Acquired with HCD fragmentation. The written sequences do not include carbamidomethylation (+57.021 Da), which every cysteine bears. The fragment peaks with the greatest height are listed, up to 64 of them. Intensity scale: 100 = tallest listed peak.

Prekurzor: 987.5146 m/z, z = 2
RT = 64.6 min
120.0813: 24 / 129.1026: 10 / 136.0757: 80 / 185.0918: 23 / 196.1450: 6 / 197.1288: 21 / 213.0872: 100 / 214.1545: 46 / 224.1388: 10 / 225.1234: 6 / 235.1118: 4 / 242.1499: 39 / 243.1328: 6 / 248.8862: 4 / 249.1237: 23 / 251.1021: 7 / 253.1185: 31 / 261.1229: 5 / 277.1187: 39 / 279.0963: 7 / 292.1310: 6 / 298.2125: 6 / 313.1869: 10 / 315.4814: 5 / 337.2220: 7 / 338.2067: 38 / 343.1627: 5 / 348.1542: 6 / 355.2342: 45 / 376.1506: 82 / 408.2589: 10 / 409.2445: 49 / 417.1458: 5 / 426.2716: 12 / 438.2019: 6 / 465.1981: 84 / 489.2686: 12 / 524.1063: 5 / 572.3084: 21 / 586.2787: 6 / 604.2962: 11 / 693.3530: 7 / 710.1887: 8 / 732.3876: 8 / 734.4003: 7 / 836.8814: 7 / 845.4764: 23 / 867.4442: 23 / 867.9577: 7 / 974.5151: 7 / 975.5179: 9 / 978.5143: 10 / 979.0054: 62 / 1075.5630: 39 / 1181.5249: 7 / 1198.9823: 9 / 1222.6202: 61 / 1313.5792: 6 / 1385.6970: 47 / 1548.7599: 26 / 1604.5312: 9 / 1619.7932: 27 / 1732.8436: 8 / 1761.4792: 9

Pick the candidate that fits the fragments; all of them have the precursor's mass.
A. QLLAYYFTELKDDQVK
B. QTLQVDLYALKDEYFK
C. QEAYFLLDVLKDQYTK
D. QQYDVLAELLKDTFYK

Answer A: QLLAYYFTELKDDQVK. Series b and y, matched ions: 14 for A, 1 for B, 0 for C and 0 for D.

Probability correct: 99%
Peak annotations: 120.0813 immonium F, 129.1026 y1-H2O, 136.0757 immonium Y, 214.1545 a2, 224.1388 b2-H2O, 225.1234 b2-NH3, 242.1499 b2, 243.1328 internal EL, 249.1237 internal FT, 298.2125 internal LLA, 337.2220 b3-H2O, 338.2067 b3-NH3, 343.1627 internal DQV, 355.2342 b3, 408.2589 b4-H2O, 409.2445 b4-NH3, 426.2716 b4, 489.2686 y4, 572.3084 b5-NH3, 586.2787 y5-H2O, 604.2962 y5, 693.3530 y11++, 732.3876 y6, 845.4764 y7, 974.5151 y8, 975.5179 y8 isotope, 978.5143 precursor-H2O++, 979.0054 precursor-NH3++, 1075.5630 y9, 1222.6202 y10, 1385.6970 y11, 1548.7599 y12, 1619.7932 y13